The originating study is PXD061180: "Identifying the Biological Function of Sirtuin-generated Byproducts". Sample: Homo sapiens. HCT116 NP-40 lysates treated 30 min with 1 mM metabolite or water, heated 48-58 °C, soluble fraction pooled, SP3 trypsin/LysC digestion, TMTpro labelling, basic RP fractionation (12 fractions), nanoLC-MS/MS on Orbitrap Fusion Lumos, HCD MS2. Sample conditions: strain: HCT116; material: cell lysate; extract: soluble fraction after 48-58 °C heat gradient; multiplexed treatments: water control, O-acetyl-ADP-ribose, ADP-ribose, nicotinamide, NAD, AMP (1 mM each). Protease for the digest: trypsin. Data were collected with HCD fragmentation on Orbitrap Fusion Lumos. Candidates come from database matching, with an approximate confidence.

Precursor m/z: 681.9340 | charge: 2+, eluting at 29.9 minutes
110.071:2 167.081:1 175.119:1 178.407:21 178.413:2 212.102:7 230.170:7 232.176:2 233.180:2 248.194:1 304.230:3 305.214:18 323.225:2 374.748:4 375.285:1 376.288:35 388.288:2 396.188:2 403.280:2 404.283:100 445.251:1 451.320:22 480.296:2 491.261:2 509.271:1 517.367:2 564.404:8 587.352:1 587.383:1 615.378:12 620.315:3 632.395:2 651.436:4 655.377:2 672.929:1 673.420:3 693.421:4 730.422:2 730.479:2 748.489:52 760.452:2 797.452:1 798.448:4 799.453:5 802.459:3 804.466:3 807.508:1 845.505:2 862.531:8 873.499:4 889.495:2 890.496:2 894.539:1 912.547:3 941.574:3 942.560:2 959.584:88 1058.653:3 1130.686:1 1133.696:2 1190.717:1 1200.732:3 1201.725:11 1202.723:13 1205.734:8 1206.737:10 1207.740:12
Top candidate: (tmtpro)-VPNPSLK(tmtpro)
Estimated probability: 99%
Could also be: -
PTMs: a TMTpro tag on the N-terminus and a TMTpro tag on K7; Mass error: +0.5 ppm; Matched intensity: 70%; Cleavages seen: 6 of 6; From protein: Mapk-regulated corepressor-interacting protein 1 (MCRIP1, C9JLW8); Observed mass: 1361.853 Da
Labelled peaks: 212.102 -> internal-PN; 305.214 -> tag ion; 374.748 -> y4++; 376.288 -> a1+; 396.188 -> internal-PNPS; 404.283 -> b1+; 451.320 -> y1+; 480.296 -> y6++; 509.271 -> internal-PNPSL; 564.404 -> y2+; 587.383 -> a3+; 615.378 -> b3+; 651.436 -> y3+; 672.929 -> parent-H2O++; 673.420 -> parent-NH3++; 730.479 -> y4-H2O+; 748.489 -> y4+; 845.505 -> y5-NH3+; 862.531 -> y5+; 894.539 -> b6-H2O+; 912.547 -> b6+; 941.574 -> y6-H2O+; 942.560 -> y6-NH3+; 959.584 -> y6+